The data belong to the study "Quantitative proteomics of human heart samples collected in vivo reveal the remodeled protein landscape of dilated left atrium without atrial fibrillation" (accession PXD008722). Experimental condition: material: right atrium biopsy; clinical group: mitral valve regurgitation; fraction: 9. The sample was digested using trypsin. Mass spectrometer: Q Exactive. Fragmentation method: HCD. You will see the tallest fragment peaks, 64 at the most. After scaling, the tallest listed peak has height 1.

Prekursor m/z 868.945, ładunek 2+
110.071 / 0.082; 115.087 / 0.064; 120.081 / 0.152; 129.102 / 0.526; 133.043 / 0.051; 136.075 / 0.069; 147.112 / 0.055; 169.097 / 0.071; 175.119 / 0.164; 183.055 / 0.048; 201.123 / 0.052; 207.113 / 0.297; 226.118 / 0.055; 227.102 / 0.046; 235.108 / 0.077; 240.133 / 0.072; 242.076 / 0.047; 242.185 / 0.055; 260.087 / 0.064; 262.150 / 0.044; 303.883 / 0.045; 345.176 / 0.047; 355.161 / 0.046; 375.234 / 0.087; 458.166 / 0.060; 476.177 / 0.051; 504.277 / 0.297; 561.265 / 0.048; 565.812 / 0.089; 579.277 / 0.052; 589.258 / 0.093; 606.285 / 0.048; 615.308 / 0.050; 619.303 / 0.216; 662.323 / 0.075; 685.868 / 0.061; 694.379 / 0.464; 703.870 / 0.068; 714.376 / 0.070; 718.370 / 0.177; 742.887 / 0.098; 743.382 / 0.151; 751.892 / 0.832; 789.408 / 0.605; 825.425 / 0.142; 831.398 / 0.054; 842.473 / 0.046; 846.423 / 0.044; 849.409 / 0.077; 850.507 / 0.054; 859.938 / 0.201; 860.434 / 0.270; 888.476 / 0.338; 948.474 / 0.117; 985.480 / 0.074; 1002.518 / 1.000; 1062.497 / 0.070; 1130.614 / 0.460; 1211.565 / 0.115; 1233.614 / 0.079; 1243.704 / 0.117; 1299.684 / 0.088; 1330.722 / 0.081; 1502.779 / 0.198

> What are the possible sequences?
SFN[+0.9840]GSLKNVAVDELSR
P(correct): 99%
Next best: none

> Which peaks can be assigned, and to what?
m/z 120.08: immonium F
m/z 175.12: y1
m/z 201.12: int SL
m/z 207.11: a2
m/z 235.11: b2
m/z 242.08: int N[+0.9840]GS-H2O
m/z 242.19: int LK
m/z 260.09: int N[+0.9840]GS
m/z 262.15: y2
m/z 375.23: y3
m/z 476.18: b5-H2O
m/z 504.28: y4
m/z 565.81: y10^2
m/z 589.26: b6-H2O
m/z 619.30: y5
m/z 685.87: y13-NH3^2
m/z 694.38: y13^2
m/z 718.37: y6
m/z 742.89: y14-H2O^2
m/z 743.38: y14-NH3^2
m/z 751.89: y14^2
m/z 789.41: y7
m/z 825.43: y15^2
m/z 831.40: b8-H2O
m/z 849.41: b8
m/z 859.94: prec-H2O^2
m/z 860.43: prec-NH3^2
m/z 888.48: y8
m/z 948.47: b9
m/z 1002.52: y9
m/z 1130.61: y10
m/z 1233.61: b12
m/z 1243.70: y11
m/z 1330.72: y12
m/z 1502.78: y14